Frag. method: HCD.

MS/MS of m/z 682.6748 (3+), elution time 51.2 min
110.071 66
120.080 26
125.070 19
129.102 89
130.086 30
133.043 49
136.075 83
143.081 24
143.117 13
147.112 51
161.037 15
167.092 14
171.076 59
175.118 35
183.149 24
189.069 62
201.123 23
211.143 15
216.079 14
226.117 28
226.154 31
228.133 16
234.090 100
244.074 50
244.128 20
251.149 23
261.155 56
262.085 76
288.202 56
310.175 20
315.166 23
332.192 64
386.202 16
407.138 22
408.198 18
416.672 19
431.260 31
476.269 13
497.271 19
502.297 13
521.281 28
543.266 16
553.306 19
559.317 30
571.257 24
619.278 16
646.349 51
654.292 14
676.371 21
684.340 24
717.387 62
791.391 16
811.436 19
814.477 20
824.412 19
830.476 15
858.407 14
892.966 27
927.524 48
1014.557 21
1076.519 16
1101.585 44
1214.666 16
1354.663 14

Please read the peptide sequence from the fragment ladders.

From precursor m/z 682.6748 and charge 3+, the neutral mass comes to 2045.003 Da.

y fragments, read from the C-terminus, starting with one water and one proton (19.018):
y1 147.112: +128.094 = K
y2 261.155: +114.043 = N
y3 332.192: +71.037 = A
y4 431.260: +99.068 = V
y5 502.297: +71.037 = A
y6 559.317: +57.020 = G
y7 646.349: +87.032 = S
y8 717.387: +71.038 = A
y9 830.476: +113.089 = L/I
y10 927.524: +97.048 = P
y11 1014.557: +87.033 = S
y12 1101.585: +87.028 = S
y13 1214.666: +113.081 = L/I
Remainder from the last y ion to MH+: 831.34 = a gap (residues unknown)

From these steps alone: [831.34]LSSPLASGAVANK. L = Leu or Ile.

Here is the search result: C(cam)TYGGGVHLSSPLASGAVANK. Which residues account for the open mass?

831.34: C(cam)TYGGGVH, 831.333 by calculation
Calculated mass 2045.000 Da; observed 2045.003 Da.

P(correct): 99%
Labelled peaks:
mz,ion
110.071,immonium H
129.102,y1-H2O
130.086,y1-NH3
133.043,a1
136.075,immonium Y
147.112,y1
183.149,int. PL-CO
201.123,int. LS
211.143,int. PL
228.133,int. GAV
234.090,a2
244.074,b2-H2O
244.128,y2-NH3
251.149,int. HL
261.155,y2
262.085,b2
315.166,y3-NH3
332.192,y3
407.138,b3-H2O
416.672,b8++
431.260,y4
497.271,int. PLASGA
502.297,y5
559.317,y6
646.349,y7
676.371,y14++
717.387,y8
811.436,y18++
830.476,y9
892.966,y19++
927.524,y10
1014.557,y11
1101.585,y12
1214.666,y13